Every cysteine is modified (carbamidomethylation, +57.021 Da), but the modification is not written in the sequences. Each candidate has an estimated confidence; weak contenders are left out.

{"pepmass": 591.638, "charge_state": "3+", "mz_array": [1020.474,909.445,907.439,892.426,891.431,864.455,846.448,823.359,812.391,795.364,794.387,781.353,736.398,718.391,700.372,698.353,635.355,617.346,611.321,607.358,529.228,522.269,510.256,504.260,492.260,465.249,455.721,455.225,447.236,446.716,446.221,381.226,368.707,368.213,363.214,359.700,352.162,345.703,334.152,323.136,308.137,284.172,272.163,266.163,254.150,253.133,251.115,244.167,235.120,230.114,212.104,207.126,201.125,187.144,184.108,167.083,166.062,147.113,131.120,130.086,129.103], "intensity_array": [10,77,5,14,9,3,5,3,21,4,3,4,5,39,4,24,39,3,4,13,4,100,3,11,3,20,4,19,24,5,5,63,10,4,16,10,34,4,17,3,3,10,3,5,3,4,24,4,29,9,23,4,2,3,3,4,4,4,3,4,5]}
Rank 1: [Acetyl]-AHTLGLTQPNSTEPHK, 0.99
Elemental formula: C76H121N23O26; Monoisotopic mass: 1771.8853 Da; Intensity explained: 93%; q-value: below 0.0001; Observed mass: 1771.892 Da
Ion assignments:
147.113 → y1+
284.172 → y2+
381.226 → y3+
611.321 → y5+
698.353 → y6+
812.391 → y7+
909.445 → y8+
455.225 → y8++
251.115 → b2+
352.162 → b3+
465.249 → b4+
522.269 → b5+
635.355 → b6+
736.398 → b7+
368.707 → b7++
864.455 → b8+
129.103 → y1-H2O+
130.086 → y1-NH3+
266.163 → y2-H2O+
363.214 → y3-H2O+
492.260 → y4-H2O+
794.387 → y7-H2O+
795.364 → y7-NH3+
891.431 → y8-H2O+
892.426 → y8-NH3+
446.221 → y8-H2O++
446.716 → y8-NH3++
1020.474 → y9-NH3+
510.256 → y9-H2O++
334.152 → b3-H2O+
447.236 → b4-H2O+
504.260 → b5-H2O+
617.346 → b6-H2O+
718.391 → b7-H2O+
359.700 → b7-H2O++
846.448 → b8-H2O+
607.358 → a6+
184.108 → internal PN-CO
207.126 → internal PH-CO
212.104 → internal PN
230.114 → internal TQ
235.120 → internal PH
254.150 → internal TLG-H2O
272.163 → internal TLG
529.228 → internal PNSTE

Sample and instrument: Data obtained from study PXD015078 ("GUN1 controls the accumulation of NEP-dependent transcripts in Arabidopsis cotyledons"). Species of origin: Arabidopsis thaliana. Sample conditions: strain: Col-0; genotype: wild type; material: seedlings (cotyledons); treatment: none (no lincomycin); time: 6 days after sowing; extract: soluble protein fraction. Proteolysis was carried out with trypsin. Measured on Q Exactive.